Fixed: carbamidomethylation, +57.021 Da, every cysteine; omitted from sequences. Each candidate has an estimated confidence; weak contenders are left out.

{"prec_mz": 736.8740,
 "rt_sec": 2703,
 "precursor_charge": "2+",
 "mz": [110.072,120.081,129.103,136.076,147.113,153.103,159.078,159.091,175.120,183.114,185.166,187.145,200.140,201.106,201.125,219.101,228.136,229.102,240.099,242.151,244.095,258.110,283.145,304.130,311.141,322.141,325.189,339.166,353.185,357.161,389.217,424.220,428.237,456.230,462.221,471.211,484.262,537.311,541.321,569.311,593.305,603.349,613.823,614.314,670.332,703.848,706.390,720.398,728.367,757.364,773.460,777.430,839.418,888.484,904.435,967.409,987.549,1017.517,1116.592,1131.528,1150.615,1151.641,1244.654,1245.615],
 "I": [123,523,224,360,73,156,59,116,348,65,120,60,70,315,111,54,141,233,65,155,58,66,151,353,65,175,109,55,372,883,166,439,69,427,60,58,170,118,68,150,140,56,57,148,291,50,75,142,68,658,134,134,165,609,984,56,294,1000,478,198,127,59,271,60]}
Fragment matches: y1 = 175.120; y4 = 484.262; y6 = 670.332; y7 = 757.364; y8 = 904.435; y9 = 1017.517; y10 = 1116.592; y11 = 1244.654; b2 = 229.102; b3 = 357.161; b4 = 456.230; b5 = 569.311; y11-H2O++ = 613.823; y11-NH3++ = 614.314; a2 = 201.106; a4 = 428.237; a5 = 541.321; precursor-NH3++ = 728.367; int. QV-CO = 200.140; int. QV = 228.136; int. GEA-H2O = 240.099; int. GEA = 258.110; Imm-H = 110.072; Imm-F = 120.081
Leading candidate: PMQVLFSGEATHR, probability 99%
PTMs: none | Formula: C64H101N19O19S | Calculated mass: 1471.7242 Da | Precursor error: +6.3 ppm | Matched intensity: 56% | Bonds covered: 8 of 12 | Protein's organism: Homo sapiens | Precursor neutral mass: 1471.733 Da

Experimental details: Derived from Homo sapiens. Acquired with HCD fragmentation.